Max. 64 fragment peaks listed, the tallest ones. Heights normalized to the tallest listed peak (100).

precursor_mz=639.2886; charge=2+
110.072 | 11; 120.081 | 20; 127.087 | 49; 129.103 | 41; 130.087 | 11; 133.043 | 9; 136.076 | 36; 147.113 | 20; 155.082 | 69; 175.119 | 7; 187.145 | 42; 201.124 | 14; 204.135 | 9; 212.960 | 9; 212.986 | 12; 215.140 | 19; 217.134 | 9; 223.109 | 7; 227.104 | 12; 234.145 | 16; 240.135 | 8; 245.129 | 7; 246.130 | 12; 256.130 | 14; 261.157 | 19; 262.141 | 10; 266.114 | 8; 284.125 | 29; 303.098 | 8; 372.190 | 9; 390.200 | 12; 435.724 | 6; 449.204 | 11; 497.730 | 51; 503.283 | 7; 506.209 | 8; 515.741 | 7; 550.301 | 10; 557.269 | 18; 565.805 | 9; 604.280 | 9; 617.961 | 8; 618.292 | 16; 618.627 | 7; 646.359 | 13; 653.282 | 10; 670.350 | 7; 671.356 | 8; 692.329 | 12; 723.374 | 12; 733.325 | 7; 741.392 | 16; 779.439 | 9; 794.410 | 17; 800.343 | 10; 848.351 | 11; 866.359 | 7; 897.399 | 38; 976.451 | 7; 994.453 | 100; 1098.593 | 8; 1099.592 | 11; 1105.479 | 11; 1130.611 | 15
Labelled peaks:
  147.113 y_1 +K
  262.141 y_2 +D
  506.209 y_4 +DE
  653.282 y_5 +F
  800.343 y_6 +F
  897.399 y_7 +P
  449.204 y_7^2+
  994.453 y_8 +P
  497.730 y_8^2+
  155.082 b_2 +GP
  284.125 b_3 +E
  129.103 y_1-H2O
  130.087 y_1-NH3
  976.451 y_8-H2O
  1105.479 y_9-H2O
  266.114 b_3-H2O
  127.087 a_2
  256.130 a_3
  217.134 internal PF-CO
  227.104 internal PE
  245.129 internal PF
  604.280 internal PPFFD
  733.325 internal PPFFDE
  120.081 immonium F
Match: GPEPPFFDEDK
Conf.: 99%
Formula: C59H80N12O20
Matched intensity: 53%
Bond coverage: 8 of 10
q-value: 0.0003
Neutral mass: 1276.563 Da
Order taken from the database: G1-P2, D8-E9
Looks chimeric with: ISNQEEDPFIAIHADSK (3+, m/z 638.65): b_2 201.124, y_2 234.145, y_5 557.269, y_6 670.350, y_7 741.392, y_10 1098.593

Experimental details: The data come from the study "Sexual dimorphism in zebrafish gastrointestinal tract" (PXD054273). This sample is of Danio rerio origin. GI tract homogenized in 1% SDS with sonication; proteins run ~2 cm into 12% SDS-PAGE, in-gel reduction, alkylation and trypsin digestion; peptides extracted with formic acid/acetonitrile; label-free LC-MS/MS on Q Exactive HF. Experimental condition: material: gastrointestinal tract. Proteins were proteolysed with trypsin. Instrument: Q Exactive HF (fragmentation by HCD).